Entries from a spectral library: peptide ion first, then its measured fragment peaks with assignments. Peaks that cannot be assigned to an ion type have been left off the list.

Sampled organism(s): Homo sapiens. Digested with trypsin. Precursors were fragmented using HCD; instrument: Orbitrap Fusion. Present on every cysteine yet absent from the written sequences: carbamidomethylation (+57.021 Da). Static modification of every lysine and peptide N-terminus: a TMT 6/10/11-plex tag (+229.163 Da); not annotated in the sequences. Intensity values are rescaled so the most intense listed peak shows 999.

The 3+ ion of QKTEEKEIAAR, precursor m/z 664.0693
(175.119) 658 <y1>
(230.170) 425 <cleaved tag>
(358.227) 107 <b1>
(430.277) 254 <y4>
(523.313) 121 <y7^2>
(523.813) 136 <y7^2 iso1>
(658.064) 263 <precursor-H2O^3>
(658.395) 999 <precursor-NH3^3>
(780.958) 403 <b7^2>
(837.508) 122 <b8^2>
(873.023) 320 <b9^2>
(908.538) 526 <b10^2>
Match probability: 99%

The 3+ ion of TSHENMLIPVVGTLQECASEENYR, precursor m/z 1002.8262
(169.134) 145 <internal PV-CO>
(175.119) 50 <y1>
(197.129) 239 <internal PV>
(230.171) 59 <cleaved tag>
(296.197) 90 <internal PVV>
(338.181) 32 <y2>
(342.678) 64 <b4^2>
(353.218) 49 <internal PVVG>
(399.701) 986 <b5^2>
(454.266) 40 <internal PVVGT>
(465.221) 999 <b6^2>
(513.254) 31 <b7-NH3^2>
(521.763) 516 <b7^2>
(555.308) 49 <b3>
(578.305) 201 <b8^2>
(581.268) 88 <y4>
(634.255) 29 <y10-H2O^2>
(676.365) 29 <b10^2>
(684.352) 101 <b4>
(710.311) 55 <y5>
(797.342) 159 <y6>
(868.378) 105 <y7>
(901.436) 59 <a6>
(926.431) 37 <y16^2>
(929.435) 241 <b6>
(1014.524) 89 <a7>
(1028.411) 254 <y8>
(1042.519) 572 <b7>
(1127.610) 97 <a8>
(1155.603) 744 <b8>
(1157.453) 276 <y9>
(1267.498) 31 <y10-H2O>
(1268.487) 93 <y10-NH3>
(1285.511) 343 <y10>
(1351.729) 43 <b10>
(1398.595) 147 <y11>
(1499.646) 88 <y12>
(1538.660) 34 <y13-H2O>
(1539.644) 69 <y13-NH3>
(1556.665) 381 <y13>
(1655.733) 164 <y14>
(1833.848) 40 <y16-H2O>
(1834.831) 68 <y16-NH3>
(1851.854) 416 <y16>
Match probability: 99%